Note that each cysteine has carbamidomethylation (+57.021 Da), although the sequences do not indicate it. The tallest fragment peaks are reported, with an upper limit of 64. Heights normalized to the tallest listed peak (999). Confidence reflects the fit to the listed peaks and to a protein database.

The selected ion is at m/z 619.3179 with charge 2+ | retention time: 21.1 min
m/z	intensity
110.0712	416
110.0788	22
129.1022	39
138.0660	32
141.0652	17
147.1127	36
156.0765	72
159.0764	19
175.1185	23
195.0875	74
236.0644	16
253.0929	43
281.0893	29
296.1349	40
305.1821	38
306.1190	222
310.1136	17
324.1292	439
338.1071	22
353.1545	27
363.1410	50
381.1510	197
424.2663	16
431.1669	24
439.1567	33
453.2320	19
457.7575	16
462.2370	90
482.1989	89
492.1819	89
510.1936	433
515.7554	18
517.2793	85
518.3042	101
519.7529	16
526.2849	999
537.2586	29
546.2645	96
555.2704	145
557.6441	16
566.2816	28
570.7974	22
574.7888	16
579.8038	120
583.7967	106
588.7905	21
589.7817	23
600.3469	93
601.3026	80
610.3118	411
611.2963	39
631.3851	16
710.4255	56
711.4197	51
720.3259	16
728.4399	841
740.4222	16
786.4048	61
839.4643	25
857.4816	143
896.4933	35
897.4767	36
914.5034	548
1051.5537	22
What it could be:
* ADHGEPIGRGTK, 99%
Theoretical neutral mass: 1236.6211 Da | Precursor mass error: +0.1 ppm | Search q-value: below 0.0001 | Neutral mass: 1236.621 Da
Fragment annotation: 110.0712 [immonium H], 129.1022 [y1-18], 147.1127 [y1], 159.0764 [a2], 195.0875 [internal-HG], 253.0929 [internal-DH], 296.1349 [a3], 305.1821 [y3], 306.1190 [b3-18], 310.1136 [internal-DHG], 324.1292 [b3], 353.1545 [a4], 363.1410 [b4-18], 381.1510 [b4], 424.2663 [internal-PIGR], 439.1567 [internal-DHGE], 457.7575 [y9^2], 482.1989 [a5], 492.1819 [b5-18], 510.1936 [b5], 517.2793 [y10-18^2], 518.3042 [y5], 526.2849 [y10^2], 537.2586 [b11-18^2], 546.2645 [b11^2], 574.7888 [y11-18^2], 583.7967 [y11^2], 610.3118 [precursor-18^2], 631.3851 [y6], 710.4255 [y7-18], 711.4197 [y7-17], 720.3259 [b7], 728.4399 [y7], 839.4643 [y8-18], 857.4816 [y8], 896.4933 [y9-18], 897.4767 [y9-17], 914.5034 [y9], 1051.5537 [y10]

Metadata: Species in the dataset: Homo sapiens and Mus musculus. Enzyme used for proteolysis: trypsin. MS used: Q Exactive.